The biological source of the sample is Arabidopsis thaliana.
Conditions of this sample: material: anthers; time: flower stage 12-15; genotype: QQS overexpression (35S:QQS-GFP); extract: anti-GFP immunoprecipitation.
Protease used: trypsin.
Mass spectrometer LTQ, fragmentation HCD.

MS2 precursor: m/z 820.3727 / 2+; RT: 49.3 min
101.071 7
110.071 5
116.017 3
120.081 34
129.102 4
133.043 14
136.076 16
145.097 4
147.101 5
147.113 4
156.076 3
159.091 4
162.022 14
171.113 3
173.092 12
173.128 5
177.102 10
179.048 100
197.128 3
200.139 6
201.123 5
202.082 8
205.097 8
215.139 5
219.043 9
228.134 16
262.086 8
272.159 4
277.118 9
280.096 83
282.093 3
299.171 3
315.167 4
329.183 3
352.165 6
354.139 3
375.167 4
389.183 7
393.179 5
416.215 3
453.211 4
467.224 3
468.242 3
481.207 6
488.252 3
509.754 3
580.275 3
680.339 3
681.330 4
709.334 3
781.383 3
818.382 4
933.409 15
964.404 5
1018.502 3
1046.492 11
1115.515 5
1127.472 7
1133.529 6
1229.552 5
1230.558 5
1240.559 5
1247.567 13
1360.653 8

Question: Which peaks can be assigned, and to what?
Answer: immonium H (110.071) | immonium F (120.081) | immonium C(cam) (133.043) | internal-VT-CO (173.128) | a2 (177.102) | y1 (179.048) | internal-LT-H2O (197.128) | internal-NL-CO (200.139) | internal-VT (201.123) | internal-SN (202.082) | b2 (205.097) | internal-LT (215.139) | internal-NL (228.134) | y2-H2O (262.086) | internal-FE (277.118) | y2 (280.096) | internal-ISN (315.167) | internal-NLT (329.183) | b3 (352.165) | internal-THD (354.139) | y3-H2O (375.167) | y3 (393.179) | internal-SNLT (416.215) | a4 (453.211) | internal-EVTH (467.224) | b4 (481.207) | b5 (580.275) | b6 (681.330) | b7 (818.382) | b8 (933.409) | a9 (1018.502) | b9 (1046.492) | b10-H2O (1115.515) | b10 (1133.529) | b11-H2O (1229.552) | b11-H2O isotope (1230.558) | b11 (1247.567) | b12 (1360.653)

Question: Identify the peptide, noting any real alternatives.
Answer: GFFEVTHDISNLTC(cam)
Est. probability: 99%
Could also be: none

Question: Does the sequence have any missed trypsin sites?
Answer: No.

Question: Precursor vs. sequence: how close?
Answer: The error is -2.4 ppm relative to the theoretical m/z of 820.3747.